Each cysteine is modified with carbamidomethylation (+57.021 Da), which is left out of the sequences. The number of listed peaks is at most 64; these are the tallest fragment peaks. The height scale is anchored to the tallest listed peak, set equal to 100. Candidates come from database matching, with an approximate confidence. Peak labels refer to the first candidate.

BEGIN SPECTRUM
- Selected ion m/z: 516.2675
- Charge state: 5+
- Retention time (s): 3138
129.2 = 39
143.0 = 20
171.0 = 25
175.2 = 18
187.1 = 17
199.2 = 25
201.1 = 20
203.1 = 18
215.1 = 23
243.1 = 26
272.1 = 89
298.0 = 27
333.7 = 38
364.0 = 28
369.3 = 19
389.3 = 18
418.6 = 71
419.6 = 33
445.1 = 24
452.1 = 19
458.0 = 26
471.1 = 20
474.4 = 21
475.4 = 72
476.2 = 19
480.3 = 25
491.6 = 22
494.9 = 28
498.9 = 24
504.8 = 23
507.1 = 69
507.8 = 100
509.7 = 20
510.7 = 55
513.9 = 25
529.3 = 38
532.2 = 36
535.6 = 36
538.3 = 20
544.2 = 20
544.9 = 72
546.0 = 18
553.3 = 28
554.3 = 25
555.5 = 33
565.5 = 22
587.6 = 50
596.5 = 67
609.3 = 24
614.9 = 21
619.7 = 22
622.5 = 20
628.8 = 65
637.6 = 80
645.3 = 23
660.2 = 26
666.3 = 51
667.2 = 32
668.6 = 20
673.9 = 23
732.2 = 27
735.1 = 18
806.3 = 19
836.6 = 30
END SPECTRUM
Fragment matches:
ion	m/z
y1	175.2
y3 2+	201.1
y2	272.1
y6 2+	333.7
y9 2+	475.4
b9 2+	480.3
y5	529.3
b10 2+	544.9
y11 2+	596.5
b12 2+	637.6
y6	666.3
y8	836.6
Match: LKGHTN[Deamidated]SYGEQGIELLAVHAGEPR
ID confidence: medium
Other contenders: -
Observed mass: 2576.301 Da

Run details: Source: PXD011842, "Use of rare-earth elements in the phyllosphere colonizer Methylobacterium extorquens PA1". Sample: Methylorubrum extorquens PA1. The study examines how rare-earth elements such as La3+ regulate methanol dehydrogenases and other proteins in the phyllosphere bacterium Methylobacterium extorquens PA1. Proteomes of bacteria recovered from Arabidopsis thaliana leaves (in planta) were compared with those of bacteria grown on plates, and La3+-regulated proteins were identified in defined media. Conditions of this sample: strain: PA1; material: bacterial cells; setting: in planta (Arabidopsis thaliana phyllosphere). Digested with trypsin. Note that the data were acquired on Orbitrap Fusion with HCD fragmentation. Fragments were measured at unit resolution, so match them within 0.5 m/z.